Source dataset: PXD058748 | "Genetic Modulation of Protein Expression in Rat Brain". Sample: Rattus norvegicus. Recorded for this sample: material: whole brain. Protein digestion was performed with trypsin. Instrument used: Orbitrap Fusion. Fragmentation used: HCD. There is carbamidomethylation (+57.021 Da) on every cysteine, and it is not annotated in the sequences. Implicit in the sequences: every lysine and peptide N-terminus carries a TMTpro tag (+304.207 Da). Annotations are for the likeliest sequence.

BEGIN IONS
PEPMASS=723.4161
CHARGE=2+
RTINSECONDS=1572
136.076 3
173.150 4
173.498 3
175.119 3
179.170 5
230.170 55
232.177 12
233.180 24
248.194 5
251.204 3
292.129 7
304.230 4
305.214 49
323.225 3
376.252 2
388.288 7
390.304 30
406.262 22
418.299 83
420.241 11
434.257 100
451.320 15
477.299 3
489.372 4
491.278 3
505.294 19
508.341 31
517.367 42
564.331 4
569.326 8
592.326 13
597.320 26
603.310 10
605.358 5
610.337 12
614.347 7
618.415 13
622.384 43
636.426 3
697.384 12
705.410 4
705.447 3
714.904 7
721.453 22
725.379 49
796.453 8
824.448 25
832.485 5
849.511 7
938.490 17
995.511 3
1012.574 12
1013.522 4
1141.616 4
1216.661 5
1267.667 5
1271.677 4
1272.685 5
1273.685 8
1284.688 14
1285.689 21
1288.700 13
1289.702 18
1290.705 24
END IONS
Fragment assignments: 434.26 (b1); 725.38 (b3); 305.21 (tag ion); 622.38 (y3); 508.34 (y2); 597.32 (b2); 824.45 (b4); 721.45 (y4); 406.26 (a1); 938.49 (b5); 451.32 (y1); 697.38 (a3); 1012.57 (y6); 569.33 (a2); 796.45 (a4); 292.13 (YQ internal); 714.90 (precursor-NH3++); 849.51 (y5); 605.36 (y3-NH3); 832.49 (y5-NH3); 995.51 (b6); 136.08 (Imm-Y)
Best candidate: EYQVNGK (confidence 99%)
Theoretical neutral mass: 1444.8171 Da
Backbone bonds with an ion: 6 of 6
Precursor neutral mass: 1444.818 Da
Order not fixed by the main ion series: none